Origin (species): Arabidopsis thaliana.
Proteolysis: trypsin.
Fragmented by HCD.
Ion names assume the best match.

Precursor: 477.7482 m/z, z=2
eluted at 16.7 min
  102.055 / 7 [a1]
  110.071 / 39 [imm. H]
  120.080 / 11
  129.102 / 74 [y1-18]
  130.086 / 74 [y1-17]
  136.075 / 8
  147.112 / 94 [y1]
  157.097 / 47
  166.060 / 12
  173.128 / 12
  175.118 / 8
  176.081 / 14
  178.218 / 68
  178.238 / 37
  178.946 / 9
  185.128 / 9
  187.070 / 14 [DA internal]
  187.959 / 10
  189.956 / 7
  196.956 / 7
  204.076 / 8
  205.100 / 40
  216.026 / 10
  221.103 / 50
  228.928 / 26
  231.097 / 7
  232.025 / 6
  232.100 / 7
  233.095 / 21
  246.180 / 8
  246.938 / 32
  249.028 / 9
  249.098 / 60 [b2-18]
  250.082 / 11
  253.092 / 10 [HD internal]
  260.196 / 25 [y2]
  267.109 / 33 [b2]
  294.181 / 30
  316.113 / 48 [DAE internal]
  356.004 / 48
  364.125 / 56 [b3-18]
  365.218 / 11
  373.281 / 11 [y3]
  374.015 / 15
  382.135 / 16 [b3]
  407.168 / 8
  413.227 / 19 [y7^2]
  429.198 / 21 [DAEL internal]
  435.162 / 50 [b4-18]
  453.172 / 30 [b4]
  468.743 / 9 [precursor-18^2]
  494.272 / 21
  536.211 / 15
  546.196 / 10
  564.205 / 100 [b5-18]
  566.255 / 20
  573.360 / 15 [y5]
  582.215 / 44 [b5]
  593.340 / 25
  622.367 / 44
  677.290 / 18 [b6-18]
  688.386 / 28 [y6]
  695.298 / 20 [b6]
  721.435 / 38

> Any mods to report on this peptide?
No, nothing to report.

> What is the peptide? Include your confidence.
EHDAELLK
Confidence: confident

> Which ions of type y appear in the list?
y1, y2, y3, y5, y6 and y7.

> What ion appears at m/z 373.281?
m/z 373.281: y3, the last 3 residues (LLK), charge 1+.

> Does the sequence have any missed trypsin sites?
Zero missed sites.

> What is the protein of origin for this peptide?
Nucleolar complex-associated protein 2 (NOC2, Q9ZPV5), residues 79 to 86 (shared; other genes: 1).